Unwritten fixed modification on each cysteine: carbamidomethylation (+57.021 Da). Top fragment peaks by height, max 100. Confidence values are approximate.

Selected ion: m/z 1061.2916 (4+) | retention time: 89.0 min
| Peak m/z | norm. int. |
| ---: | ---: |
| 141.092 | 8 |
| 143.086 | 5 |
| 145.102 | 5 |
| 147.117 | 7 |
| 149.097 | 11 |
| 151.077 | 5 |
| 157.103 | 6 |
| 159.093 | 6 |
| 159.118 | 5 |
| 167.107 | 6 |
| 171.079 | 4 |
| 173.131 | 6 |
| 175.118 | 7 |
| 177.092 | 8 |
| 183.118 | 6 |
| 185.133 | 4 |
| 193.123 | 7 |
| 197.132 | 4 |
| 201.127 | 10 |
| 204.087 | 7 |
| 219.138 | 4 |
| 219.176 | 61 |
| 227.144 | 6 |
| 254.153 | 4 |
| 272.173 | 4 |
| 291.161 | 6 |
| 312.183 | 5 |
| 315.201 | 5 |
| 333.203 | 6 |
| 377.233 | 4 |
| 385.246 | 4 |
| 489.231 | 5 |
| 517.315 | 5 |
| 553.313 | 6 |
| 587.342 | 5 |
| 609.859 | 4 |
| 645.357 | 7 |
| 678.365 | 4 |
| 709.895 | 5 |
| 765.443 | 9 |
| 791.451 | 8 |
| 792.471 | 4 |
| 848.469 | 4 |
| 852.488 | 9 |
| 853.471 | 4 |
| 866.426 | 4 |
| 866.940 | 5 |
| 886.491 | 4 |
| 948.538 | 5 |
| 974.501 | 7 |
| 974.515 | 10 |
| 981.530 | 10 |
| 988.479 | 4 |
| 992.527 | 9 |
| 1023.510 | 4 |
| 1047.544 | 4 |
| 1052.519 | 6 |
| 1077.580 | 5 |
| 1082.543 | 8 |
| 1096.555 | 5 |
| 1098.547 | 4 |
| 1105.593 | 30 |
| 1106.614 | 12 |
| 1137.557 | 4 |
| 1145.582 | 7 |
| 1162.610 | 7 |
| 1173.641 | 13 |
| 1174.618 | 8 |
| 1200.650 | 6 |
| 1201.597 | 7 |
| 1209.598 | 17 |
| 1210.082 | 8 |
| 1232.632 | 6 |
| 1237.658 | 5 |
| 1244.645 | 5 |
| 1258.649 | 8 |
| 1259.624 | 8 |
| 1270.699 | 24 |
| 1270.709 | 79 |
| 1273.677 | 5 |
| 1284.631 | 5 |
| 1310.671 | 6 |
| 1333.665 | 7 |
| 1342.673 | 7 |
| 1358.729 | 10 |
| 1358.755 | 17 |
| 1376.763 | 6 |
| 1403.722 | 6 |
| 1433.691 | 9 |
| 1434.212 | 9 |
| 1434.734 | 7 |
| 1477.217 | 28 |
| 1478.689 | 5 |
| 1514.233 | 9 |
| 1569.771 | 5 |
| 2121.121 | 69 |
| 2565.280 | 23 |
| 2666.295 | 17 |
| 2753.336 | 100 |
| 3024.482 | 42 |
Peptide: K[Methyl]YSVWIGGSILASLSTFQQMWISKQEYDESGPSIVHR
ID confidence: 0.85
Other possibilities: other, probability 0.15
Molecular formula: C193H293N49O57S
Error: +2.8 ppm
Explained intensity: 40%
Cleavages seen: 21 of 36
Neutral mass: 4241.137 Da
Residues whose order the peaks leave open: K1-W5, G8-S9, Q19-I22, S23-E26, G31-V35
Matched peaks: 159.09 Imm-W, 175.12 y1, 254.15 y4-NH3²⁺, 312.18 y2, 385.25 SILA internal, 553.31 b10²⁺, 609.86 b11²⁺, 645.36 b12²⁺, 678.37 b5, 765.44 y7, 791.45 b6, 848.47 b7, 852.49 y8, 866.43 y15²⁺, 974.52 b9-H2O, 981.53 y9, 992.53 b9, 1096.56 y10, 1105.59 b10, 1145.58 y19²⁺, 1209.60 y20²⁺, 1259.62 y11, 1333.67 y22²⁺, 1358.76 b13-H2O, 1376.76 b13, 1433.69 y24²⁺, 1477.22 y25²⁺, 2565.28 y21, 2666.30 y22, 2753.34 y23, 3024.48 y26

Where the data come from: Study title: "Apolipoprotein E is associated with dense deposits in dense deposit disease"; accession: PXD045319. Organism of origin: Homo sapiens. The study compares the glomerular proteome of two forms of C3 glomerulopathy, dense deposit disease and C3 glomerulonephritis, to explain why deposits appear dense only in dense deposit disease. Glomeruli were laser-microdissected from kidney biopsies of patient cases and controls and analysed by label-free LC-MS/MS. Conditions of this sample: material: laser-microdissected glomeruli (FFPE kidney biopsy); clinical group: dense deposit disease. Proteolysis was carried out with trypsin.